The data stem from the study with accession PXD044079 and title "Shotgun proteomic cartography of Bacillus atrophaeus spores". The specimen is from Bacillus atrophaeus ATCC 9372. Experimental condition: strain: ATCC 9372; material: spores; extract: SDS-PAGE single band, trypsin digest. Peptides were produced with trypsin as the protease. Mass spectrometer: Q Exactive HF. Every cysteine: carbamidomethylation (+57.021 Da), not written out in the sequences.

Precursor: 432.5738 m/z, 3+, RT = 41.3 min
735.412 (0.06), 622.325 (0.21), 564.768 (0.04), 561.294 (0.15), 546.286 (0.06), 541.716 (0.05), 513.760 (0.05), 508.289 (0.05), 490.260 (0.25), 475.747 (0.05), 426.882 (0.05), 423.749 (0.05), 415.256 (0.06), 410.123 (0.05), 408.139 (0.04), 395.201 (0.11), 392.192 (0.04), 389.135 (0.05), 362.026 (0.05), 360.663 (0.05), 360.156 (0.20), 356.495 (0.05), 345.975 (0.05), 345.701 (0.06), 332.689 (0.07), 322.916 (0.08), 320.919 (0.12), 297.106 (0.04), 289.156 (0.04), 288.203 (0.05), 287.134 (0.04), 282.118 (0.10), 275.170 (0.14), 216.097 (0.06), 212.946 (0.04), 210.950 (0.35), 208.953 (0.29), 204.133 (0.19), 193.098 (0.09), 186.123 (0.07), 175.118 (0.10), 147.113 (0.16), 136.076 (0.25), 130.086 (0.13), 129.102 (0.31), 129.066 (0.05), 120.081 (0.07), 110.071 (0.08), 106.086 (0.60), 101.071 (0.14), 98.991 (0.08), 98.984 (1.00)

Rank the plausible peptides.
SGHIINIASQAGK
Match confidence: secure

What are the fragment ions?
101.071 (Q immonium), 110.071 (H immonium), 129.102 (y1-H2O), 130.086 (y1-NH3), 147.113 (y1), 186.123 (y2-H2O), 204.133 (y2), 275.170 (y3), 282.118 (b3), 287.134 (int ASQ), 395.201 (b4), 490.260 (y5), 508.289 (b5), 561.294 (y6), 622.325 (b6), 735.412 (b7)

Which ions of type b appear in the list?
b3, b4, b5, b6 and b7.